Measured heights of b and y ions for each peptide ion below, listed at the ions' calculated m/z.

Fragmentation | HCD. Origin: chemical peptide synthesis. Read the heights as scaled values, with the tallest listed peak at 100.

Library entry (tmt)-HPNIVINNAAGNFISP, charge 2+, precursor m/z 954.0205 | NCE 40
116.07 15 y1
203.10 15 y2
367.23 100 b1
464.28 2 b2
566.33 42 b8++
578.32 26 b3
601.85 52 b9++
637.36 3 b10++
665.88 2 b11++
691.41 54 b4
790.48 72 b5
796.43 2 b13++
903.56 37 b6
1017.60 12 b7
1131.65 10 b8
1202.68 6 b9
1273.72 3 b10
1330.74 2 b11
1444.79 1 b12

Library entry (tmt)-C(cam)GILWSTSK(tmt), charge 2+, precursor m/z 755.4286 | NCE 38
376.28 35 y1
390.20 43 b1
447.22 62 b2
463.31 30 y2
532.32 56 y7++
560.31 100 b3
564.36 28 y3
651.39 66 y4
673.39 81 b4
837.47 54 y5
859.47 24 b5
946.50 15 b6
950.55 34 y6
1047.55 5 b7
1063.63 3 y7
1120.66 12 y8
1134.58 3 b8

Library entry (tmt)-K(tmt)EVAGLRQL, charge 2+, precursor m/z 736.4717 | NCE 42
132.10 6 y1
260.16 10 y2
416.26 19 y3
443.79 40 b4++
472.30 100 b5++
528.84 39 b6++
529.35 22 y4
586.37 37 y5
587.43 38 b1
606.90 82 b7++
657.40 46 y6
670.92 16 b8++
716.47 46 b2
756.47 46 y7
815.54 20 b3
885.52 21 y8
886.58 20 b4
943.60 28 b5
1056.68 21 b6

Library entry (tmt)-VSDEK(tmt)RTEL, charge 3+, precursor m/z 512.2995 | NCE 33
132.10 5 y1
329.24 6 b1
438.28 52 y5++
502.80 100 y6++
509.30 17 b5++
531.30 63 b3
560.31 3 y7++
603.83 11 y8++
660.34 18 b4

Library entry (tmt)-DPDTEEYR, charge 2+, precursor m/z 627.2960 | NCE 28
175.12 15 y1
338.18 100 y2
345.20 82 b1
467.22 16 y3
557.28 60 b3
596.27 1 y4
658.32 3 b4
697.32 52 y5
787.37 16 b5
909.39 48 y7
916.41 56 b6
1079.47 7 b7

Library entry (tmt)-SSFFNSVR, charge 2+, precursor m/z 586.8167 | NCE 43
175.12 100 y1
274.19 13 y2
317.20 18 b1
361.22 10 y3
404.23 32 b2
475.26 5 y4
551.30 67 b3
622.33 7 y5
698.37 32 b4
769.40 4 y6
812.41 23 b5
856.43 9 y7
899.45 9 b6

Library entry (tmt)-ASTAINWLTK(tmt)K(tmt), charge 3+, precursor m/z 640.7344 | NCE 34
301.21 68 b1
367.27 20 y2++
376.28 100 y1
388.24 29 b2
417.79 60 y3++
474.34 51 y4++
489.29 28 b3
560.32 81 b4
567.38 60 y5++
624.40 59 y6++
673.41 53 b5
680.94 21 y7++
716.46 20 y8++
733.53 20 y2
766.98 15 y9++
772.96 25 b10++
787.45 66 b6
810.50 33 y10++
834.58 48 y3
947.67 19 y4
973.53 13 b7
1086.61 7 b8
1133.74 8 y5
1187.66 3 b9
1247.79 6 y6